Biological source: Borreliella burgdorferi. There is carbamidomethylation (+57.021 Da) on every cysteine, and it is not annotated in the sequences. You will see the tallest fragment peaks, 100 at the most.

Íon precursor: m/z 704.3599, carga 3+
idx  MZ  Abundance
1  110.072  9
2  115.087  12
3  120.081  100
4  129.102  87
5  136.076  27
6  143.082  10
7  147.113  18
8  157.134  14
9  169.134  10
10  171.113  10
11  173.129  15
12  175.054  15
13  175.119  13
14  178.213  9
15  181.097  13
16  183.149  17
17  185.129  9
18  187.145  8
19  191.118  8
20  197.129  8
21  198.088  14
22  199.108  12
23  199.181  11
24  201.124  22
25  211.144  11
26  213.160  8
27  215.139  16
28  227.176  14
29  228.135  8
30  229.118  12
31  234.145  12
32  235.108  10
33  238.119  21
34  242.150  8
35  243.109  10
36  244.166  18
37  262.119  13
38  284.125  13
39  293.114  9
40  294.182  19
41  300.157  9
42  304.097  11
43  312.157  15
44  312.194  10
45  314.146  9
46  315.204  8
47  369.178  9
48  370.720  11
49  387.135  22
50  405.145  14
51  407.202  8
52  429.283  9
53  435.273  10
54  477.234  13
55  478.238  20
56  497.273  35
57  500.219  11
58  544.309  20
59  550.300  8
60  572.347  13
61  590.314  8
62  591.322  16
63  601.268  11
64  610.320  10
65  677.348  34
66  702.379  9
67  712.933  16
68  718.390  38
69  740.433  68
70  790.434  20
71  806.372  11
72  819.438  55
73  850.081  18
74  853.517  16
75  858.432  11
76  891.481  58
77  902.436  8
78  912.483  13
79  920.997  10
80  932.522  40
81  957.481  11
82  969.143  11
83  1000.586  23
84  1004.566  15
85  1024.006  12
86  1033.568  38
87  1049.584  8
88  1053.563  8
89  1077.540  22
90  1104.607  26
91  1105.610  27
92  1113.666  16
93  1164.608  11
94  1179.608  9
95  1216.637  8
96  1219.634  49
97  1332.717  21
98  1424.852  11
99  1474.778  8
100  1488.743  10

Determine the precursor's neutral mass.
Taking the proton mass 1.00728 off the m/z and then multiplying by 3 gives 2110.058 Da.

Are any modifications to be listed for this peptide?
Yes (acetylation on the N-terminus, phosphorylation on S4 and phosphorylation on T7).

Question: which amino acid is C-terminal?
Lysine, i.e. K.

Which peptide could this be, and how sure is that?
1. (ac)-GVQS(ph)LPT(ph)ILFIPVDGKPK (99%)

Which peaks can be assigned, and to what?
147.113: y1, 244.166: y2, 429.283: y4, 544.309: y5, 740.433: y7, 370.720: y7++, 853.517: y8, 1000.586: y9, 1113.666: y10, 199.108: b2, 129.102: y1-H2O, 181.097: b2-H2O, 171.113: a2, 120.081: F immonium

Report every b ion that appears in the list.
b2.

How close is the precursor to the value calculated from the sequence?
Error in ppm: +2.9 (calculated m/z 704.3578).

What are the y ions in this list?
y1, y2, y4, y5, y7, y8, y9 and y10.

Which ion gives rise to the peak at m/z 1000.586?
m/z 1000.586 represents y9, namely the last 9 residues (FIPVDGKPK), charge 1+.